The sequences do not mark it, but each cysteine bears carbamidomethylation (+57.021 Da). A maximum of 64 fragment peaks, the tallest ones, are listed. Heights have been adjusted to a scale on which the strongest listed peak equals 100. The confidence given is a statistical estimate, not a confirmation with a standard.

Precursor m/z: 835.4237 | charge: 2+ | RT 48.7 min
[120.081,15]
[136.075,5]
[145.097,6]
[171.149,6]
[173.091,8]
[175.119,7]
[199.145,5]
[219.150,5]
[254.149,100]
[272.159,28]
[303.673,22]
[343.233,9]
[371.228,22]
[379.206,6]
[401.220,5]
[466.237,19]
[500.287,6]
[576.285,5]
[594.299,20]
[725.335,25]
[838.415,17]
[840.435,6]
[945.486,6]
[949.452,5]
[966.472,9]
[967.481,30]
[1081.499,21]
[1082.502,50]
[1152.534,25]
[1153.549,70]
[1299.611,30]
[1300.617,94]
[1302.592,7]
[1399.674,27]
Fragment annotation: 120.081 imm. F, 145.097 a2, 171.149 VV-CO internal, 173.091 b2, 175.119 y1, 199.145 VV internal, 254.149 b3-H2O, 272.159 b3, 343.233 a4, 371.228 b4, 379.206 y3, 466.237 y4, 500.287 b5-H2O, 576.285 y5-H2O, 594.299 y5, 725.335 y6, 838.415 y7, 945.486 b9, 949.452 y8-NH3, 966.472 y8, 1081.499 y9, 1152.534 y10, 1299.611 y11
Peptide: ATVVFADQLMQSGFR
Certainty: 0.99
Theoretical neutral mass: 1668.8294 Da | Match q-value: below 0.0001 | Observed mass: 1668.833 Da

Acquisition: The material is from Burkholderia sp. H5.7(2011). Experimental condition: strain: SRS-46; genome: SAMN08567954; material: cells; treatment: untreated (no uranium); dose: 0 µM uranium; time: 1 day; medium: 4 M medium with 0.04% yeast extract. Protein cleavage by trypsin. The instrument used was Q Exactive.